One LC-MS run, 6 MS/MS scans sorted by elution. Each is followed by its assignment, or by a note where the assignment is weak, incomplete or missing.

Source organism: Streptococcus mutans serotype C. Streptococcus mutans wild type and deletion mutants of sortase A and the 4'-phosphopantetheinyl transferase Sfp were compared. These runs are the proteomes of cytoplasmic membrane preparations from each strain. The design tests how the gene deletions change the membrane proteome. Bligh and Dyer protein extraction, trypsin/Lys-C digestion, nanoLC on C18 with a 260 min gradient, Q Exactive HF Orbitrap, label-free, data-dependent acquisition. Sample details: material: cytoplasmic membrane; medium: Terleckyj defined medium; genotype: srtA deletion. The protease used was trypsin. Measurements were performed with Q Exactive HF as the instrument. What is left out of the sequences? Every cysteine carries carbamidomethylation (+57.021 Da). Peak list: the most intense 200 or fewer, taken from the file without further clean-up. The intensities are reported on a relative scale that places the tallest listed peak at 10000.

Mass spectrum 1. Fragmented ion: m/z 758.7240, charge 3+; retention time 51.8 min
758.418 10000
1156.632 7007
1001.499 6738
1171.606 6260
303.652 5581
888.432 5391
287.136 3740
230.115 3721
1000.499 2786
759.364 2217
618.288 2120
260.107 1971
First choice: TQGMAVITSNNPSLKLNQNDK with an M+1 precursor
Match confidence: toss-up
Precursor neutral mass: 2273.150 Da (M+1 peak)
Ion assignments: y5 (618.288); y10 (1156.632); b2 (230.115); b3 (287.136); internal GMA (260.107)

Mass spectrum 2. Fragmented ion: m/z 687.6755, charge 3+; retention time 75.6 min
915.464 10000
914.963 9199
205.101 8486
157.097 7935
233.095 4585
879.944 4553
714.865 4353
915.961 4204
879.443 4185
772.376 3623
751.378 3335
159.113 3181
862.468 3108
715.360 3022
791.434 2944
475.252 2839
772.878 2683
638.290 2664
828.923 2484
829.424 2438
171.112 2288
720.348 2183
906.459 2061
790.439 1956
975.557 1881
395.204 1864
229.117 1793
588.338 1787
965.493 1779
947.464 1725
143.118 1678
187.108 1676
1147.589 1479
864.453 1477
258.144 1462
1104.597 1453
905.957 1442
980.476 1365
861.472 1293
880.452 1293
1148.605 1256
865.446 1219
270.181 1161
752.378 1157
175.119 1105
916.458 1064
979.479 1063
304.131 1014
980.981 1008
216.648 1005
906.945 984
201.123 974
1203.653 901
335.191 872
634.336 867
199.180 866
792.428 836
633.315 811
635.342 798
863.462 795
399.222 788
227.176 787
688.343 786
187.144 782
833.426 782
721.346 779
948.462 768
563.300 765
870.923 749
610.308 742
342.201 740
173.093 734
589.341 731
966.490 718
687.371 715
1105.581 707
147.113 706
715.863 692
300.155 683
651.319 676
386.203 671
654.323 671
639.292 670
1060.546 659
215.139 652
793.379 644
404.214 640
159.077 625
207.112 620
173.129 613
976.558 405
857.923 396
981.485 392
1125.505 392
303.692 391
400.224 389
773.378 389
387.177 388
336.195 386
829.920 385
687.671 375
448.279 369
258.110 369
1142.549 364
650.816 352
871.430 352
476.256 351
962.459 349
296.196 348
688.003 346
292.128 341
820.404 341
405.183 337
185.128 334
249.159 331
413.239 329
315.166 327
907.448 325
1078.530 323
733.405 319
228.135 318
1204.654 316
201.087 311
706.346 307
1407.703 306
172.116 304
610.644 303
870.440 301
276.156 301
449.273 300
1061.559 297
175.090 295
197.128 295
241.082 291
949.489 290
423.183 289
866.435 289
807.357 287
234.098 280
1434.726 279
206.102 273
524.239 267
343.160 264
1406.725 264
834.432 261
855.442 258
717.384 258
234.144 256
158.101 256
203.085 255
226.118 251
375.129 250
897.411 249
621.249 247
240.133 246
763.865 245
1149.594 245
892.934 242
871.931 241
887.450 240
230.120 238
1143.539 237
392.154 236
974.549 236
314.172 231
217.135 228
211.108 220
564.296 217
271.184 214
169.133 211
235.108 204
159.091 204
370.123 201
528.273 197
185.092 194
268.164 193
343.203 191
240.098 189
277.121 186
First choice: unknown
Precursor neutral mass: 2060.005 Da

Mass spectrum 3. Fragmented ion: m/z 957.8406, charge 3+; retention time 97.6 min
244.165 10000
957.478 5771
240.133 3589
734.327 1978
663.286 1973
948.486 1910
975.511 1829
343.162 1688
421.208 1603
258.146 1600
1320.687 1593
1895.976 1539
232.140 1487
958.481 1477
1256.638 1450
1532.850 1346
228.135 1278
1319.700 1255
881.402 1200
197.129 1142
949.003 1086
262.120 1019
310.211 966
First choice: EKYLNEVVPALTEKFNYTSVMAVPK with an M+1 precursor
Match confidence: toss-up
Precursor neutral mass: 2870.500 Da (M+1 peak)
Ion assignments: y2 (244.165); y11 (1256.638); y17 (1895.976); y17++ (948.486); b2 (258.146); b3 (421.208); b8 (975.511); b2-H2O (240.133); internal VP (197.129); internal LN (228.135); internal FN (262.120); internal NEV (343.162)

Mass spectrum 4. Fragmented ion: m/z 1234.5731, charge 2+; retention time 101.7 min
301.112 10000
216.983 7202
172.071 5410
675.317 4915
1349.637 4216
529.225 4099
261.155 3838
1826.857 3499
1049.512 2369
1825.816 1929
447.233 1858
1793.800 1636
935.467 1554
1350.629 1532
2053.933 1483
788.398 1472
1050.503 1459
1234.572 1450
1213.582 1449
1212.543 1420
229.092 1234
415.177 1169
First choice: NGEIDINSFQHYNFLNNWNK with an M+1 precursor
Match confidence: near certain
Molecular formula: C111H155N31O34
Precursor neutral mass: 2467.132 Da (M+1 peak)
Residues whose order the peaks leave open: N1-G2, N7-Q10, H11-Y12, N19-K20
Ion assignments: y2 (261.155); y3 (447.233); y5 (675.317); y6 (788.398); y7 (935.467); y8 (1049.512); y10 (1349.637); y14 (1825.816); y16 (2053.933); b2 (172.071); b3 (301.112); b5 (529.225); internal NN (229.092)

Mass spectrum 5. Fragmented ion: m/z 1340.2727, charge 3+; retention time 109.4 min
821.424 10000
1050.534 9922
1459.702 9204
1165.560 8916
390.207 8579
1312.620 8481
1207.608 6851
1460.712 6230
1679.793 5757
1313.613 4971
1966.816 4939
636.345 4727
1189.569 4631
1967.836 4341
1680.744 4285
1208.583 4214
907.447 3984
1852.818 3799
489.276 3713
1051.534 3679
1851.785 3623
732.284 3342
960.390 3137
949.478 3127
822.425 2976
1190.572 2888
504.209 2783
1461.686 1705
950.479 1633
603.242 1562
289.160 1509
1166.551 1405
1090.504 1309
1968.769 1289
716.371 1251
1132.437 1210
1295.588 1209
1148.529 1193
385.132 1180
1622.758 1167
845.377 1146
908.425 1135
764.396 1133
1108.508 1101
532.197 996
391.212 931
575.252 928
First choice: AKSEYSQIGGSVPDDGFAEIDGDGYFFDTQGQFVTNR with an M+1 precursor
Match confidence: very likely
Molecular formula: C177H253N45O63
Precursor neutral mass: 4017.796 Da (M+1 peak)
Residues whose order the peaks leave open: A1-I8, G9-S11, P13-I20, D21-D23, N36-R37
Ion assignments: y2 (289.160); y3 (390.207); y4 (489.276); y5 (636.345); y6 (764.396); y7 (821.424); y8 (949.478); y9 (1050.534); y10 (1165.560); y11 (1312.620); y12 (1459.702); y13 (1622.758); y14 (1679.793); y17 (1966.816); b8 (907.447); b11 (1108.508); b12 (1207.608); y10-NH3 (1148.529); y11-NH3 (1295.588); b11-H2O (1090.504); b12-H2O (1189.569); internal PDDG (385.132); internal PDDGFA (603.242); y3 isotope (391.212); y7 isotope (822.425); y8 isotope (950.479); y9 isotope (1051.534); b12-H2O isotope (1190.572); y11 isotope (1313.613); y12 isotope (1460.712); y17 isotope (1967.836)

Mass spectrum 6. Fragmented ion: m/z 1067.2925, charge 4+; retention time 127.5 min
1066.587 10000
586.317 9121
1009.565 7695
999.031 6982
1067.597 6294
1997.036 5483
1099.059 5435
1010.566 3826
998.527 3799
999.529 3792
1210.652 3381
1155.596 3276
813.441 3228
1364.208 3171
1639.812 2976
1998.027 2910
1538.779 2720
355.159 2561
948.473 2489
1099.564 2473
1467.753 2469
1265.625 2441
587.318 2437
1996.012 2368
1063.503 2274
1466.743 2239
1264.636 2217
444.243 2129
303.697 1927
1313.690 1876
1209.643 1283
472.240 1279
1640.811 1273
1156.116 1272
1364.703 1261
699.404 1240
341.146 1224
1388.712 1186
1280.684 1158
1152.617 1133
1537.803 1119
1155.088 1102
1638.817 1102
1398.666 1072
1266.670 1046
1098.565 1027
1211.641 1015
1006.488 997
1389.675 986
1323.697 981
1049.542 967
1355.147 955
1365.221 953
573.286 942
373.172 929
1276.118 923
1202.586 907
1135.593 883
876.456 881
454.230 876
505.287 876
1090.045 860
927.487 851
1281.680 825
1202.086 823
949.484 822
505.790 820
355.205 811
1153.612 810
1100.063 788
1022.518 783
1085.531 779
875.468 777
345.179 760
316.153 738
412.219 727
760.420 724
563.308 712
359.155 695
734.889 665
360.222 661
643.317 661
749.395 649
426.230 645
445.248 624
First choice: LKNYLGADFLEPAN[+0.9840]EEEAREIFSASFGSLGPVNLPENVK
Match confidence: toss-up
Other contenders: LKNYLGADFLEPANEEEAREIFSASFGSLGPVNLPENVK with an M+1 precursor - toss-up
The extra dalton could be deamidation or an isotope peak.
Protein: Proline--tRNA ligase (proS, Q8DSJ9)
Precursor neutral mass: 4265.141 Da
Ion assignments for the first candidate: y3 (360.222); y5 (586.317); y6 (699.404); y7 (813.441); y9 (1009.565); y9++ (505.287); b8 (875.468); b9 (1022.518); b10 (1135.593); b11 (1264.636); b22++ (1276.118); b24++ (1355.147); b25++ (1398.666); y4-NH3 (472.240); y10-NH3 (1049.542); b25-H2O++ (1389.675); internal PEN (341.146); internal NLPE (454.230); y9++ isotope (505.790); y5 isotope (587.318); y9 isotope (1010.566)